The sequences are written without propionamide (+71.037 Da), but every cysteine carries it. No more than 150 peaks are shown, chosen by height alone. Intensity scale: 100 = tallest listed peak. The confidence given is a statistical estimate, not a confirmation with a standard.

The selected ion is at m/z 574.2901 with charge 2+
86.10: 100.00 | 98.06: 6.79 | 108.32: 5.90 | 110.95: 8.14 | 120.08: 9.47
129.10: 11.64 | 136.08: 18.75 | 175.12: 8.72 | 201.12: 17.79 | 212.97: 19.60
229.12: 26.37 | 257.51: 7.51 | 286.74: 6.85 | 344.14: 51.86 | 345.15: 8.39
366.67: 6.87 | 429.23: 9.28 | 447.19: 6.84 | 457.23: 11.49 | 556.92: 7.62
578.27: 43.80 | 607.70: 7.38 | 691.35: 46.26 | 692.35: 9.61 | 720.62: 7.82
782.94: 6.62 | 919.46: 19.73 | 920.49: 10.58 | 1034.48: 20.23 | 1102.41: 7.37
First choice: LDDLINW(diox)AR, 0.85
Mods: dioxidation on W7 | Molecular formula: C50H78N14O17 | Calculated monoisotopic mass: 1146.5669 Da | Precursor mass error: -1.1 ppm | Share of listed intensity explained: 72% | Cleavages seen: 6 of 8 | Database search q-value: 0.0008 | Species: Bos taurus | Neutral mass: 1146.566 Da | Stretches of unproven order: N6-A8
Fragment annotation: imm(L/I) = 86.10, y1+ = 175.12, a2+ = 201.12, b2+ = 229.12, b3+ = 344.14, b3+ 13C = 345.15, a4+ = 429.23, y3-NH3+ = 447.19, b4+ = 457.23, y4+ = 578.27, y5+ = 691.35, y5+ 13C = 692.35, y7+ = 919.46, y8+ = 1034.48

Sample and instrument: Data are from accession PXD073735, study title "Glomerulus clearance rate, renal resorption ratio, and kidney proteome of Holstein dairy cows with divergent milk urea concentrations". The biological material was derived from Bos taurus. Sample details: strain: German Holstein; material: kidney cortex and medulla; medium: total mixed ration, 15% crude protein. Cleavage enzyme: trypsin. These spectra were measured on Q Exactive HF.